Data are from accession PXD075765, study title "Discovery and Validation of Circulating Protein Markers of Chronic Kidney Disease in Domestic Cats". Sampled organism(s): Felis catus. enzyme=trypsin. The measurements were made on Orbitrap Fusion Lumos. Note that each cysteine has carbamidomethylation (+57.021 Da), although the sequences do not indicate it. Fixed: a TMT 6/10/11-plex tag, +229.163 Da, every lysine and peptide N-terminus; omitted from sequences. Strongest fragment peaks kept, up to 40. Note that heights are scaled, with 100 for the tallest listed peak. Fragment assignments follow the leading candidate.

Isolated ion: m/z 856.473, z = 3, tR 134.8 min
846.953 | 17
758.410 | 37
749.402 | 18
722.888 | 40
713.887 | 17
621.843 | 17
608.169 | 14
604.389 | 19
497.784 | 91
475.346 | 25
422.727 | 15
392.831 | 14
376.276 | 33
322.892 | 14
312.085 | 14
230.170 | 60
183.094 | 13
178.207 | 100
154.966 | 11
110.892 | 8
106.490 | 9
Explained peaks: 376.276 = y1 +K; 475.346 = y2 +V; 604.389 = y3 +E; 713.887 = y11^2+; 497.784 = b4^2+; 621.843 = b6^2+ +FT; 722.888 = b8^2+ +TT; 758.410 = b9^2+ +A; 749.402 = b9-18^2+; 230.170 = intact tag
Proposed peptide: YKEDFTTTAVAMFEVK - firm
Modified residues: only the fixed ones | Calculated mass: 2566.3961 Da | Share of listed intensity explained: 61% | Cleavages seen: 8 of 15 | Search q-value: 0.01 | Protein: Anaphylatoxin-like domain-containing protein (A0ABI7X0R5) | Residues: 241-256 | Order not shown by the fragments: Y1-D4, V10-F13